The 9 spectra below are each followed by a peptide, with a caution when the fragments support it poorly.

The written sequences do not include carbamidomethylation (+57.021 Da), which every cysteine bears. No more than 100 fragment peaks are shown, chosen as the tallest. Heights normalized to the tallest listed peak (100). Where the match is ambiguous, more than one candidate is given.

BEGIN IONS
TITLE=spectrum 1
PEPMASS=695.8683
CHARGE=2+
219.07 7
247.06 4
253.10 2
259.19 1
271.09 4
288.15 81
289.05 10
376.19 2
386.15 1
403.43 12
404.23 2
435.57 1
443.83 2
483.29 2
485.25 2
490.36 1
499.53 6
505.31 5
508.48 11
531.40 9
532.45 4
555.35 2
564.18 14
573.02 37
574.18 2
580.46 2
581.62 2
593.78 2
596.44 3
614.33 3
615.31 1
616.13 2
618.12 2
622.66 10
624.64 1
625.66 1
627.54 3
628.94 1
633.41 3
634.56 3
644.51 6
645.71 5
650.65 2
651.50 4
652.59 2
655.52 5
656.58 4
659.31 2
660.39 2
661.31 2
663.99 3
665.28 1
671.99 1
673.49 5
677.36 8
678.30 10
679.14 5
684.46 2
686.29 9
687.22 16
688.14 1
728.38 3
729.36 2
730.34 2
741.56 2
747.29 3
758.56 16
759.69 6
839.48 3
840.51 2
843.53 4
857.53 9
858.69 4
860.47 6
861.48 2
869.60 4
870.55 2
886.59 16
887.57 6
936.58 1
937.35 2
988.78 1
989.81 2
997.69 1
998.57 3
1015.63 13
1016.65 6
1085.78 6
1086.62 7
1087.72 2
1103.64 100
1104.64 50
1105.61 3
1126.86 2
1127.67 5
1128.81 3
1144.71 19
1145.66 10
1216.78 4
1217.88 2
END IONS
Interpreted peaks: 288.15 y2 +LR, 403.43 y3 +D, 531.40 y4 +K, 644.51 y5 +L, 758.56 y6 +N, 886.59 y7 +Q, 1015.63 y8 +E, 508.48 y8++, 1144.71 y9 +E, 573.02 y9++, 622.66 y10++ +V, 376.19 b3 +FVE, 505.31 b4 +E, 633.41 b5 +Q, 747.29 b6 +N, 860.47 b7 +L, 1103.64 b9 +KD, 1216.78 b10 +L, 627.54 y5-NH3, 741.56 y6-NH3, 869.60 y7-NH3, 998.57 y8-NH3, 1127.67 y9-NH3, 730.34 b6-NH3, 843.53 b7-NH3, 1086.62 b9-NH3, 687.22 precursor-H2O++, 404.23 y3 M+1, 532.45 y4 M+1, 759.69 y6 M+1, 861.48 b7 M+1, 870.55 y7-NH3 M+1, 887.57 y7 M+1, 1016.65 y8 M+1, 1087.72 b9-NH3 M+1, 1104.64 b9 M+1, 1128.81 y9-NH3 M+1, 1145.66 y9 M+1, 1217.88 b10 M+1
Proposed sequence: FVEEQNLKDLR
Conf.: 0.99
Share of listed intensity explained: 72%
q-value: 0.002
Order not shown by the fragments: none

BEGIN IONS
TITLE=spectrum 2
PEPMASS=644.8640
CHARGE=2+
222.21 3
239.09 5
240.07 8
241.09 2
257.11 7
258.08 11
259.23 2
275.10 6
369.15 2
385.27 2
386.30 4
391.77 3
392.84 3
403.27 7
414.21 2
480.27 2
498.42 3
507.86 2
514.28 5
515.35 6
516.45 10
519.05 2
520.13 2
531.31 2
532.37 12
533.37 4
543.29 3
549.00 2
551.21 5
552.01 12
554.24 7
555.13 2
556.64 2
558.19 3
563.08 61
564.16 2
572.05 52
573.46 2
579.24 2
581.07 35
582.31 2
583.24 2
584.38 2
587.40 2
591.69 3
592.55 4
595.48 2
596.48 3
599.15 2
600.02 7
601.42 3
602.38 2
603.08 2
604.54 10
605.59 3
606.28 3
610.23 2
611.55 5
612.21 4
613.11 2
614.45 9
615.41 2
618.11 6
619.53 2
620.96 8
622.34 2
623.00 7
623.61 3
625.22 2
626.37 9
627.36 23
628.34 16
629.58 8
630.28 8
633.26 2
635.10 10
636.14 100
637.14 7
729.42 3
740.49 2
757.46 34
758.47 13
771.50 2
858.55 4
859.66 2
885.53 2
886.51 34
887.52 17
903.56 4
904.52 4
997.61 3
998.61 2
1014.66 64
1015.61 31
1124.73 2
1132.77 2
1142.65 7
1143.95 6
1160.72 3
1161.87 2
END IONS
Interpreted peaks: 403.27 y3 +KQK, 532.37 y4 +E, 414.21 b4, 757.46 b7 +TLE, 886.51 b8 +E, 1014.66 b9 +K, 1142.65 b10 +Q, 572.05 b10++, 997.61 b9-NH3, 729.42 a7, 258.08 y2-NH3 or b5++, 636.14 precursor-H2O++, 533.37 y4 M+1, 758.47 b7 M+1, 887.52 b8 M+1, 998.61 b9-NH3 M+1, 1015.61 b9 M+1
Proposed sequence: RGSLTLEEKQK
Conf.: 0.99
Share of listed intensity explained: 47%
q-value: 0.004
Order not shown by the fragments: R1-L4, T5-E7

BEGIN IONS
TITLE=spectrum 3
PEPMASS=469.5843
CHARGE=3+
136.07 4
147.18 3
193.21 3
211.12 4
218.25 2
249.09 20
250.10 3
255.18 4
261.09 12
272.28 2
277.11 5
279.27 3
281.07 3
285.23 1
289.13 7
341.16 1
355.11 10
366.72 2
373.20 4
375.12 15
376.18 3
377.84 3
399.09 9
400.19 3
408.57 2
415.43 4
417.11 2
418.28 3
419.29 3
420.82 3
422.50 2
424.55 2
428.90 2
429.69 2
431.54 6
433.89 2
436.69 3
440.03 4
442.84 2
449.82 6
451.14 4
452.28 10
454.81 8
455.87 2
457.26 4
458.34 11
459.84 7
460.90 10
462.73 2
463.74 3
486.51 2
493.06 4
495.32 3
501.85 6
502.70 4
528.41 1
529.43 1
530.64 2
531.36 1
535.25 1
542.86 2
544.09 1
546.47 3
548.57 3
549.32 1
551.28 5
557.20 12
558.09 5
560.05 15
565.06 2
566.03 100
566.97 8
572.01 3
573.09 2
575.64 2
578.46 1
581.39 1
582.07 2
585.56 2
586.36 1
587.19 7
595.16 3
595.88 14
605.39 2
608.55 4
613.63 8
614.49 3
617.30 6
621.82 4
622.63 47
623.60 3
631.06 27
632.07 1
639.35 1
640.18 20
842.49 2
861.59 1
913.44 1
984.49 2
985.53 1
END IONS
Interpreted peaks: 147.18 y1 +K, 289.13 y3 +AA, 418.28 y4 +E, 501.85 y9++, 566.03 y10++ +K, 622.63 y11++ +L, 277.11 b2 +YL, 495.32 b8++, 560.05 b9++ +E, 631.06 b11++ +AA, 249.09 a2, 557.20 y10-H2O++ or y10-NH3++
Proposed sequence: YLKRGNEQEAAK
Conf.: 0.99
Share of listed intensity explained: 42%
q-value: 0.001
Order not shown by the fragments: R4-Q8

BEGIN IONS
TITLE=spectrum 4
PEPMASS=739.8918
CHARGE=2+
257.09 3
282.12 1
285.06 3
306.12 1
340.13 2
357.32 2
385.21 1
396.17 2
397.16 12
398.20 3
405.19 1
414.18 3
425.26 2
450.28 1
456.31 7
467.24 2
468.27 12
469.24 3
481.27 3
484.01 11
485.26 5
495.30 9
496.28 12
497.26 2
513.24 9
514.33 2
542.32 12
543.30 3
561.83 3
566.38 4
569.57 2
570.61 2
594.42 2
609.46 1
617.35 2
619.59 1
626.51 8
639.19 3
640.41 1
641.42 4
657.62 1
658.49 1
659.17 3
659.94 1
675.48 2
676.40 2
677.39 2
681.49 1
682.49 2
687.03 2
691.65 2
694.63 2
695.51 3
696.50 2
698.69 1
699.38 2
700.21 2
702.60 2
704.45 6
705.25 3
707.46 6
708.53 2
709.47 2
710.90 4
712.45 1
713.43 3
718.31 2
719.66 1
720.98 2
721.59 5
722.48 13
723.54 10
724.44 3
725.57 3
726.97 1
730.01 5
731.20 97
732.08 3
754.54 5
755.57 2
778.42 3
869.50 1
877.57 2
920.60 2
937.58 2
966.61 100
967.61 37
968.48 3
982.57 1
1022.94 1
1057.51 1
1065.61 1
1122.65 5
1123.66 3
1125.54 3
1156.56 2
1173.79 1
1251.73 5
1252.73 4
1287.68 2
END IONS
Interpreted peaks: 542.32 y4, 641.42 y5 +V, 754.54 y6 +L, 966.61 y8 +PD, 484.01 y8++, 1122.65 y10 +GV, 561.83 y10++, 1251.73 y11 +E, 626.51 y11++, 357.32 b3 +QVE, 414.18 b4 +G, 513.24 b5 +V, 937.58 b9, 396.17 b4-H2O, 397.16 b4-NH3, 495.30 b5-H2O, 496.28 b5-NH3, 707.46 b7-H2O, 920.60 b9-NH3, 1156.56 b11-NH3, 731.20 precursor-H2O++, 398.20 b4-NH3 M+1, 497.26 b5-NH3 M+1, 514.33 b5 M+1, 543.30 y4 M+1, 708.53 b7-H2O M+1, 755.57 y6 M+1, 967.61 y8 M+1, 1123.66 y10 M+1, 1252.73 y11 M+1
Proposed sequence: QVEGVPDLVHVMR
Conf.: 0.99
Share of listed intensity explained: 66%
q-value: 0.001
Order not shown by the fragments: Q1-V2, P6-D7, H10-R13

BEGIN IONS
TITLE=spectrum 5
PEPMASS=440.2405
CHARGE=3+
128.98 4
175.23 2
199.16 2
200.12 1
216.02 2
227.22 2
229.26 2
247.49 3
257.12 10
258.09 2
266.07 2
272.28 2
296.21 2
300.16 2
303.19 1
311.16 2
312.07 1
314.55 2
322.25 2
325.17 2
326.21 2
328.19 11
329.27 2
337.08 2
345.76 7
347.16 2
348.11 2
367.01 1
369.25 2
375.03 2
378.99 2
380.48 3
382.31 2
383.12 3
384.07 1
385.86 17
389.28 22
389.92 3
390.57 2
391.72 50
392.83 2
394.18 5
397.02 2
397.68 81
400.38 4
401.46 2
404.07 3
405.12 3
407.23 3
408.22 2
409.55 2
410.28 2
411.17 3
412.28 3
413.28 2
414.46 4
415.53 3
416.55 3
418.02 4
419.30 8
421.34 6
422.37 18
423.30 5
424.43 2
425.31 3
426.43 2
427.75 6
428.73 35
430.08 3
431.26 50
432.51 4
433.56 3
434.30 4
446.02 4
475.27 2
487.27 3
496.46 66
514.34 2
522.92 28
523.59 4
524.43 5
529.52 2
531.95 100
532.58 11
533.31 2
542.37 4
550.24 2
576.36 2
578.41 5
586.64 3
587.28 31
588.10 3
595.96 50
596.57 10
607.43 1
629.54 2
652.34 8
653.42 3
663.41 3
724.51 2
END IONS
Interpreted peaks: 175.23 y1 +R, 475.27 y4 +TKA, 576.36 y5 +T, 389.28 y7++ +SN, 496.46 y9++ +TL, 531.95 y10++ +A, 595.96 y11++ +Q, 397.68 y11+++, 128.98 b2 +GA, 257.12 b3 +Q, 328.19 b4 +A, 542.37 b6 +TL, 522.92 y10-H2O++
Proposed sequence: GAQATLSNTTKAR
Conf.: 0.99
Share of listed intensity explained: 47%
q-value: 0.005
Order not shown by the fragments: G1-A2, T5-L6, S7-N8, T10-A12

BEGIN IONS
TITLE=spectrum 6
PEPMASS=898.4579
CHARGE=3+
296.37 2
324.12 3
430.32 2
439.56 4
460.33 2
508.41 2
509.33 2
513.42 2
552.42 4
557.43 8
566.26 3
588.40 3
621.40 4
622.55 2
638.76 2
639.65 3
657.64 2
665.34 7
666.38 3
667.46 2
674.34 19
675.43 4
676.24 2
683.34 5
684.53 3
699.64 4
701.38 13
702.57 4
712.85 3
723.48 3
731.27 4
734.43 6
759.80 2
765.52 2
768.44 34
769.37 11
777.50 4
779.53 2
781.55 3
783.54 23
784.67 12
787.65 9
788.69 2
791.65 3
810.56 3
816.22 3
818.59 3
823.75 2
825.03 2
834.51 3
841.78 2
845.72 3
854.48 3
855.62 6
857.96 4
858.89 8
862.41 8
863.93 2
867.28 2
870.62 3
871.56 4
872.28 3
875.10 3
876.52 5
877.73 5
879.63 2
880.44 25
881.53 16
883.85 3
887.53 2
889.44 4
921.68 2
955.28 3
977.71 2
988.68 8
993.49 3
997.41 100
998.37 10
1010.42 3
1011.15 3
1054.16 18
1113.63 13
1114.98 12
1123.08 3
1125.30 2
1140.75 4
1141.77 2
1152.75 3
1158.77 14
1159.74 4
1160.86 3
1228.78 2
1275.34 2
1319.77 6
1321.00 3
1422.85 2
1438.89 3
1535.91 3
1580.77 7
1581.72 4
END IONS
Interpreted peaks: 674.34 y6, 1113.63 y10, 557.43 y10++, 1438.89 y13 +PEV, 1535.91 y14 +P, 768.44 y14++, 825.03 y15++ +L, 997.41 y18++ +PSC, 588.40 b7, 701.38 b8 +L, 1580.77 b16, 675.43 y6 M+1, 702.57 b8 M+1, 1581.72 b16 M+1
Proposed sequence: VASTSAALPSCLPPEVPTQLPGQNMK
Conf.: 0.90
Share of listed intensity explained: 36%
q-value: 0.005
Order not shown by the fragments: V1-A7, P9-C11, P14-V16, P17-L20, P21-K26

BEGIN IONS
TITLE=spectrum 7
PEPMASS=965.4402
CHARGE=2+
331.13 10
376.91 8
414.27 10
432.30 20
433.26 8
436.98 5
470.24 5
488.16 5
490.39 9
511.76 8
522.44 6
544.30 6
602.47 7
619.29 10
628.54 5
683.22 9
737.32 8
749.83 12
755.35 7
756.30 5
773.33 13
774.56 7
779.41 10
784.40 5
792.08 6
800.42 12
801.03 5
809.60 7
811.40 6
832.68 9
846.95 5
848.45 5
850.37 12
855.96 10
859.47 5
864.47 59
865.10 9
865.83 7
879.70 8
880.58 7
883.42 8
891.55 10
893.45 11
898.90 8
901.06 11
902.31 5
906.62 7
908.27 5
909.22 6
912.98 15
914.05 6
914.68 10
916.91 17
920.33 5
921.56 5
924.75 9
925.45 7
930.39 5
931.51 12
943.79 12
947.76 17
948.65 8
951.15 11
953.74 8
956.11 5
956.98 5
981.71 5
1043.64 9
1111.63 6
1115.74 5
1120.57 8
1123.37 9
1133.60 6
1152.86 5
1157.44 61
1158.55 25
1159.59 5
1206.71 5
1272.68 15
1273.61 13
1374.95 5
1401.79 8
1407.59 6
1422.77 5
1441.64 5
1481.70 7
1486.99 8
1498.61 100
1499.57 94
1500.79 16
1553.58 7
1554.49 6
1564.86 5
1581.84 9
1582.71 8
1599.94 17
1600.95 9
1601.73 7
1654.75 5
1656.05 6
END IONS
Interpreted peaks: 490.39 y4, 619.29 y5 +E, 779.41 y6 +C, 1157.44 y10, 1498.61 y13 +PED, 749.83 y13++, 800.42 y14++ +T, 864.47 y15++ +K, 331.13 b3 +TTK, 432.30 b4 +T, 773.33 b7 +PED, 1553.58 b14, 1654.75 b15 +T, 414.27 b4-H2O, 755.35 b7-H2O, 1133.60 b11-H2O, 859.47 a9, 433.26 b4 M+1, 1158.55 y10 M+1, 1499.57 y13 M+1, 1554.49 b14 M+1
Proposed sequence: TTKTPEDGGYTCEITEK
Conf.: 0.99
Share of listed intensity explained: 44%
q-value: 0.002
Order not shown by the fragments: P5-D7, G8-T11, E16-K17

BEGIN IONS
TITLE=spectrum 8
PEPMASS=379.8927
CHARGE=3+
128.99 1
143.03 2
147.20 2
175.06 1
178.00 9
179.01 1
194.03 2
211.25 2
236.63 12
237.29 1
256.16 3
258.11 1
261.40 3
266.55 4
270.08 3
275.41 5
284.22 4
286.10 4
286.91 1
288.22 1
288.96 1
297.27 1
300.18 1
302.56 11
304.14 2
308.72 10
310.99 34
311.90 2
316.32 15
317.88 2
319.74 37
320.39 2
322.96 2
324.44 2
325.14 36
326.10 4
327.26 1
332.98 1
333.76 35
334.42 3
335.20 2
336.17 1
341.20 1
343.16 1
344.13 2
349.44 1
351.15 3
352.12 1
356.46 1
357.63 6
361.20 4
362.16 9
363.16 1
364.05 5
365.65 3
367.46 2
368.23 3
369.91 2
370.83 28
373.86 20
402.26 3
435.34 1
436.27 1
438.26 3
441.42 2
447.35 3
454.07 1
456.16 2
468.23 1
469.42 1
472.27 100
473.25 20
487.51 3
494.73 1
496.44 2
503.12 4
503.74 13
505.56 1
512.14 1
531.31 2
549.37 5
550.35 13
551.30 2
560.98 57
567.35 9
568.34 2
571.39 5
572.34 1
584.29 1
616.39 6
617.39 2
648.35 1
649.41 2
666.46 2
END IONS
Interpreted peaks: 472.27 y4, 236.63 y4++, 571.39 y5 +V, 178.00 b3++ +QKP, 567.35 b5 +NV, 284.22 b5++, 333.76 b6++ +V, 550.35 b5-NH3, 473.25 y4 M+1, 551.30 b5-NH3 M+1, 568.34 b5 M+1, 572.34 y5 M+1
Proposed sequence: QKPNVVPVEK
Conf.: 0.99
Share of listed intensity explained: 33%
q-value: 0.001
Order not shown by the fragments: Q1-P3, N4-V5, P7-K10

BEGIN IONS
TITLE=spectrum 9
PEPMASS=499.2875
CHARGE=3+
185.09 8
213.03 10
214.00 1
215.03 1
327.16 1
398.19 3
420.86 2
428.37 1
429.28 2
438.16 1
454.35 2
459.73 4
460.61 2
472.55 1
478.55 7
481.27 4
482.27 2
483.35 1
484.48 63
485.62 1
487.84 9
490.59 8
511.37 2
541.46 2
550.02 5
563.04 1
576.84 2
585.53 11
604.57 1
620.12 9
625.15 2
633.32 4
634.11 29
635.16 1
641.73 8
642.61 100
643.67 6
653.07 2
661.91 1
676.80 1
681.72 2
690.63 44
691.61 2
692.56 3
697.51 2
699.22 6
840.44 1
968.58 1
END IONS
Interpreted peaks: 585.53 y10++, 642.61 y11++ +I, 699.22 y12++ +L, 213.03 b2 +VL, 484.48 b8++, 454.35 y4-H2O, 633.32 y11-H2O++, 185.09 a2
Proposed sequence: VLIWNLDIGEPVK
Conf.: 0.25

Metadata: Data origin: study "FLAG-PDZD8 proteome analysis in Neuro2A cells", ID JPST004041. Source species: Mus musculus. The study identifies proteins that associate with PDZD8 in mouse Neuro2A cells. FLAG-PDZD8 complexes were purified from cells stably expressing FLAG-PDZD8 or an empty control vector and analysed by shotgun proteomics; peptides found in the control were subtracted from those in the FLAG-PDZD8 pull-down. Cleaved with trypsin. Which instrument? LTQ Orbitrap. Fragment tolerance: 0.5 m/z.